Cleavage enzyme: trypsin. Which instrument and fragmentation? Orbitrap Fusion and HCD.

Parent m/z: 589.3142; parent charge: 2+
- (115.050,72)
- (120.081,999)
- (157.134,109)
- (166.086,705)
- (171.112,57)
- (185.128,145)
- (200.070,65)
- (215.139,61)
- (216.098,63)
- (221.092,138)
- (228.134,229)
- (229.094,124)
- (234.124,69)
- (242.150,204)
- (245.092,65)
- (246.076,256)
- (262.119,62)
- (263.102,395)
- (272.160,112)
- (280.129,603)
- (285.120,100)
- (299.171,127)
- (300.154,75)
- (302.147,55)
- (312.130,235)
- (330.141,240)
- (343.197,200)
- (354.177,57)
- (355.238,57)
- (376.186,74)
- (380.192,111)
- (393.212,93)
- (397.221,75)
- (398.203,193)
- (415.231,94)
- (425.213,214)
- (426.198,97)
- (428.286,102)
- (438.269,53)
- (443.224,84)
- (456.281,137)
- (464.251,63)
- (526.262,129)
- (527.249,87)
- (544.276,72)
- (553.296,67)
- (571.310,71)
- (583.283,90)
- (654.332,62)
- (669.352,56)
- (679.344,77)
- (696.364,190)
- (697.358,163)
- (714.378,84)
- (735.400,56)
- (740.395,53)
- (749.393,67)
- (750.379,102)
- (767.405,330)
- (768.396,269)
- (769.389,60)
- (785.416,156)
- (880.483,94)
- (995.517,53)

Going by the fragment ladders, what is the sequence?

With a charge of 2+, the precursor at m/z 589.3142 amounts to 1176.614 Da as a neutral molecule.

For the y series, read from the C-terminus and start from water plus a proton (19.018):
y1 166.086: +147.068 = F
y2 280.129: +114.043 = N
y3 393.212: +113.083 = L/I
y4 464.251: +71.039 = A
y ion 735.400: +271.149 = an open gap
What is left from the last y ion to MH+: 442.22 = an open gap

The b ladder begins at 1.007 (a proton) and is read from the N-terminus:
b ion 115.050: +114.043 = tentatively N, or G + G
b ion 229.094: +114.044 = N
b ion 330.141: +101.047 = T
b ion 443.224: +113.083 = L/I
b ion 544.276: +101.052 = T
b ion 714.378: +170.102 = a gap that could be A + V, or G + L/I
b ion 785.416: +71.038 = A
Step from the last b ion to MH+ less water: 374.19 = an open gap

Reading, N- to C-terminus: [114.043]NTLT[170.102]ALNF (unresolved stretches are given as masses). L = Leu or Ile.

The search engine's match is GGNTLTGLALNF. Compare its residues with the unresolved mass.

114.043 = GG (calculated 114.043)
170.102 = GL (calculated 170.106)
Whole peptide: calculated 1176.614 Da, measured 1176.614.

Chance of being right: 0.99
Fragment matches: 115.050 is b2; 120.081 is imm. F; 157.134 is LA-CO internal; 166.086 is y1; 171.112 is GL internal; 185.128 is LA internal; 215.139 is TL internal; 216.098 is NT internal; 228.134 is LN internal; 229.094 is b3; 242.150 is GLA internal; 262.119 is y2-H2O; 263.102 is y2-NH3; 272.160 is LTG internal; 280.129 is y2; 299.171 is ALN internal; 302.147 is a4; 312.130 is b4-H2O; 330.141 is b4; 343.197 is TGLA internal; 376.186 is y3-NH3; 393.212 is y3; 415.231 is a5; 425.213 is b5-H2O; 426.198 is b5-NH3; 443.224 is b5; 464.251 is y4; 526.262 is b6-H2O; 527.249 is b6-NH3; 544.276 is b6; 583.283 is b7-H2O; 696.364 is b8-H2O; 714.378 is b8; 735.400 is y7; 767.405 is b9-H2O; 785.416 is b9; 880.483 is b10-H2O; 995.517 is b11-NH3